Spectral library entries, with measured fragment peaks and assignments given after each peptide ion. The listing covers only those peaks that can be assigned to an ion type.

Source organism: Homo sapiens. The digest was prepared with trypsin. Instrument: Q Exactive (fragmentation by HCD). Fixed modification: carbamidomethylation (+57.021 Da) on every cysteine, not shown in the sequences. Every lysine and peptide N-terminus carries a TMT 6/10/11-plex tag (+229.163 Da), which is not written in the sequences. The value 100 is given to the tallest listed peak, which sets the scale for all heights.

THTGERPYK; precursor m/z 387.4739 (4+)
1) 136.076[17] [Y immonium]
2) 230.170[100] [cleaved tag]
3) 234.642[9] [b2 2+]
4) 285.165[8] [b3 2+]
5) 303.223[11] [a1]
6) 331.218[30] [b1]
7) 336.851[8] [b7 3+]
8) 376.275[64] [y1]
9) 382.971[25] [precursor-H2O 4+]
10) 383.221[16] [precursor-NH3 4+]
11) 391.206[11] [b8 3+]
12) 396.750[11] [y4 2+]
13) 440.282[11] [a2]
14) 461.271[8] [y5 2+]
15) 468.277[16] [b2]
16) 489.782[41] [y6 2+]
17) 531.299[8] [y7-H2O 2+]
18) 539.340[17] [y2]
19) 540.305[25] [y7 2+]
20) 636.393[27] [y3]
Estimated confidence: secure, 99%

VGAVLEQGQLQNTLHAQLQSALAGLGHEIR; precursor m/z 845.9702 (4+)
1) 175.119[18] [y1]
2) 186.088[16] [int. QG]
3) 230.170[44] [cleaved tag]
4) 242.150[10] [int. QL]
5) 243.134[10] [int. LE]
6) 288.203[17] [y2]
7) 329.238[14] [b1]
8) 386.260[8] [b2]
9) 457.298[40] [b3]
10) 528.370[11] [a4]
11) 556.366[100] [b4]
12) 611.326[29] [y5]
13) 669.450[76] [b5]
14) 724.410[11] [y6]
15) 781.432[47] [y7]
16) 798.492[52] [b6]
17) 852.469[57] [y8]
18) 909.505[11] [b15 2+]
19) 926.552[18] [b7]
20) 965.557[28] [y9]
21) 983.575[11] [b8]
22) 1009.055[14] [b17 2+]
23) 1036.589[9] [y10]
24) 1111.628[16] [b9]
25) 1123.622[24] [y11]
26) 1251.677[12] [y12]
27) 1364.760[9] [y13]
28) 1492.832[8] [y14]
29) 1563.860[15] [y15]
Estimated confidence: secure, 99%

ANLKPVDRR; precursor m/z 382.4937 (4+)
1) 158.092[6] [y1-NH3]
2) 166.114[36] [y2 2+]
3) 169.133[7] [int. PV-CO]
4) 175.119[35] [y1]
5) 197.129[2] [int. PV]
6) 215.114[2] [y3-NH3 2+]
7) 230.170[100] [cleaved tag]
8) 273.212[3] [a1]
9) 301.207[19] [b1]
10) 312.155[2] [int. PVD]
11) 313.210[2] [y2-H2O]
12) 314.194[10] [y2-NH3]
13) 321.688[12] [y5 2+]
14) 331.220[8] [y2]
15) 333.879[2] [y6 3+]
16) 387.255[7] [a2]
17) 415.250[75] [b2]
18) 429.221[2] [y3-NH3]
19) 443.299[19] [b4 2+]
20) 468.256[7] [int. PVDR]
21) 471.349[2] [int. LK]
22) 491.804[3] [y6-NH3 2+]
23) 500.339[9] [a3]
24) 527.305[2] [y4-H2O]
25) 528.293[2] [y4-NH3]
26) 528.333[5] [b3]
27) 598.872[7] [b7 2+]
28) 624.357[9] [y5-H2O]
29) 625.340[16] [y5-NH3]
30) 642.367[7] [y5]
Estimated confidence: secure, 99%